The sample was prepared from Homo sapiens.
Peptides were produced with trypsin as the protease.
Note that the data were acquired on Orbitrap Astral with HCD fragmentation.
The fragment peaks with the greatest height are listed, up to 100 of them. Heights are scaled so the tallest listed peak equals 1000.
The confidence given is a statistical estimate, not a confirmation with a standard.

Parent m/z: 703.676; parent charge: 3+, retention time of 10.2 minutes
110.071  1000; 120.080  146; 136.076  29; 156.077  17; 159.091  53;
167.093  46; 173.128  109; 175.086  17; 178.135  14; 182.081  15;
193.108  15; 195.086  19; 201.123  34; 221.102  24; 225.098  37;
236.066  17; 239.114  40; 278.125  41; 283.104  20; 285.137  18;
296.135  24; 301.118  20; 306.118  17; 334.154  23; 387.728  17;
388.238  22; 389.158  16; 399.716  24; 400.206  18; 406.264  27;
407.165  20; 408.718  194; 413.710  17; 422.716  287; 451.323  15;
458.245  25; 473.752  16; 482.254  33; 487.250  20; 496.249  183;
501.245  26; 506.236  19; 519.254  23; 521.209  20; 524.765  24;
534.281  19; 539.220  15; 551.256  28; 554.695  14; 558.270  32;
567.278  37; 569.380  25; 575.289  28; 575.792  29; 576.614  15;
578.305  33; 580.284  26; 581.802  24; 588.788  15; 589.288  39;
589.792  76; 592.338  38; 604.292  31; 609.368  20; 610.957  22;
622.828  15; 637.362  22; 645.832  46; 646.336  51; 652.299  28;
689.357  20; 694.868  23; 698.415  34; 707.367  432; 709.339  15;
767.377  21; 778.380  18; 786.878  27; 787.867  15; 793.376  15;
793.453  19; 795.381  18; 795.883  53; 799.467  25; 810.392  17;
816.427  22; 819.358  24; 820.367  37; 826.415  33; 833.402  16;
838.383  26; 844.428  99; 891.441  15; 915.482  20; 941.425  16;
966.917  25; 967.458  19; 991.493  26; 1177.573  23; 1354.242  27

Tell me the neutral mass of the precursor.
Evaluating 3 × (m/z − 1.00728) gives 2108.006 Da.

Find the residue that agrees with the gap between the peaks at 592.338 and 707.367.
Gap: 115.029 | Match: aspartate (D) | Residue mass: 115.027

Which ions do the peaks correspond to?
y1 +Y (182.081), y4 +HTV (519.254), y7 +NEG (819.358), b1 +(tmtpro)-T (406.264), b2 +W (592.338), b3 +D (707.367), b4 +H (844.428), b4++ (422.716), b5 +F (991.493), b5++ (496.249), b6 +W (1177.573), b6++ (589.288), b7++ +L (645.832), b9++ +NE (767.377), b10++ +G (795.883), y4-H2O (501.245), y5-H2O (558.270), y9-NH3++ (551.256), b3-H2O (689.357), b4-H2O (826.415), b4-H2O++ (413.710), b6-H2O++ (580.284), b10-H2O++ (786.878), a4 (816.427), int. GH-CO (167.093), int. TV-CO (173.128), int. GH (195.086), int. TV (201.123), int. HT-H2O (221.102), int. HT (239.114), int. GHT-H2O (278.125), int. GHT (296.135), int. FW (334.154), imm H (110.071), imm F (120.080), imm Y (136.076), imm W (159.091), b7++ isotope (646.336)

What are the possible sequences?
(tmtpro)-TWDHFWLNEGHTVY 99%

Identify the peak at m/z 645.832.
The ion b7++ accounts for m/z 645.832: the first 7 residues (TWDHFWL), charge 2+.

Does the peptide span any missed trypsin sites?
Count: 0.

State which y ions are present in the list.
y1, y4 and y7.

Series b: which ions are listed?
b1, b2, b3, b4, b5, b6, b7, b9 and b10.